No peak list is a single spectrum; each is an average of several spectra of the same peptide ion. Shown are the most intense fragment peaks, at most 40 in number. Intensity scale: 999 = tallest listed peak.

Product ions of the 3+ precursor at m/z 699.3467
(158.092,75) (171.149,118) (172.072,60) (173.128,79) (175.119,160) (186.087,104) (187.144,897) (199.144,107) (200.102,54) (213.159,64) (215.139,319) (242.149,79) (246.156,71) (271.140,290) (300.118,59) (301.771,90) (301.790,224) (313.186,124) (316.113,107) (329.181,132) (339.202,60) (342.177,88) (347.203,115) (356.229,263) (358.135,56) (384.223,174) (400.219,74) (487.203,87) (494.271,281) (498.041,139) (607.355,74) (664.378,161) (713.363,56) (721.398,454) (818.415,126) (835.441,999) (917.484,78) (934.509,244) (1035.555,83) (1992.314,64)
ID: TLNAGDTATDTTVNGGLFTAR (99%)
Formula: C87H142N26O34; Calculated monoisotopic mass: 2095.0182 Da; Source protein: Antigen 43 (flu, P39180); Position in protein: 424-444; Organism: Escherichia coli
Fragment assignments: 158.092 y(1)-17, 172.072 int. NG, 175.119 y(1), 186.087 int. NA, 187.144 a(2), 215.139 b(2), 246.156 y(2), 271.140 int. VNG, 329.181 b(3), 342.177 int. NGGL, 347.203 y(3), 358.135 int. NAGD, 400.219 b(4), 494.271 y(4), 607.355 y(5), 664.378 y(6), 721.398 y(7), 818.415 y(8)-17, 835.441 y(8), 917.484 y(9)-17, 934.509 y(9), 1035.555 y(10)

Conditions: Species: Escherichia coli. Fragmentation type: HCD.